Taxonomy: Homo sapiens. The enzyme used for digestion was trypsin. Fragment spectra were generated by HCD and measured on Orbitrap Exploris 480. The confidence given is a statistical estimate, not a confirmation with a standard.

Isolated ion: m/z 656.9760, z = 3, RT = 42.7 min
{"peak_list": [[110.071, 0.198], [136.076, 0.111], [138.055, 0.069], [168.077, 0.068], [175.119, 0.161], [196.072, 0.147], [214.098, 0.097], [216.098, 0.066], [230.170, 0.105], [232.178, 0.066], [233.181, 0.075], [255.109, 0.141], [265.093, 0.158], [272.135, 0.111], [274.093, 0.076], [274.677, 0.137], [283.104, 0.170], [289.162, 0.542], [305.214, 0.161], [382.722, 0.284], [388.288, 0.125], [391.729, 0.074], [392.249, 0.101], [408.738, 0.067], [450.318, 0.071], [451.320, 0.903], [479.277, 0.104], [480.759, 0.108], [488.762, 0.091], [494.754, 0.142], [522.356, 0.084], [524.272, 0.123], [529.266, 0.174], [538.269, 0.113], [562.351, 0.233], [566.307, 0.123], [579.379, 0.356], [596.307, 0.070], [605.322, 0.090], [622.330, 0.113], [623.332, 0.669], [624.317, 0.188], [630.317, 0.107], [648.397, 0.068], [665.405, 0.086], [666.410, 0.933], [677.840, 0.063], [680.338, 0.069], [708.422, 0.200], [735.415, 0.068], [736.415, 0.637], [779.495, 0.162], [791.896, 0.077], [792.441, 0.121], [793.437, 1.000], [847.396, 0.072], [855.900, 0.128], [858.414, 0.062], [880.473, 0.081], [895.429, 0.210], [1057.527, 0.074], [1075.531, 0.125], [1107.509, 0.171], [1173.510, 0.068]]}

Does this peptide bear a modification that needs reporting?
Yes. To report: a TMTpro tag on the N-terminus and phosphorylation on S4.

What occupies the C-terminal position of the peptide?
It is arginine (R).

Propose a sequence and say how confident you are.
[+304.2071]-SRFS[+79.9663]PDSQYIDNR (prob. 99%)

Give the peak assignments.
m/z 175.119: y1
m/z 289.162: y2
m/z 680.338: y5
m/z 895.429: y7
m/z 1107.509: y9
m/z 392.249: b1
m/z 274.677: b2(2+)
m/z 272.135: y2-NH3
m/z 382.722: b4-H3PO4(2+)
m/z 488.762: b6-H3PO4(2+)
m/z 596.307: b8-H3PO4(2+)
m/z 677.840: b9-H3PO4(2+)
m/z 791.896: b11-H3PO4(2+)
m/z 624.317: precursor-H3PO4(3+)
m/z 136.076: imm(Y)
m/z 305.214: tag ion

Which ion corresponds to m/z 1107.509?
m/z 1107.509 is identified as y9, representing the last 9 residues (PDSQYIDNR), charge 1+.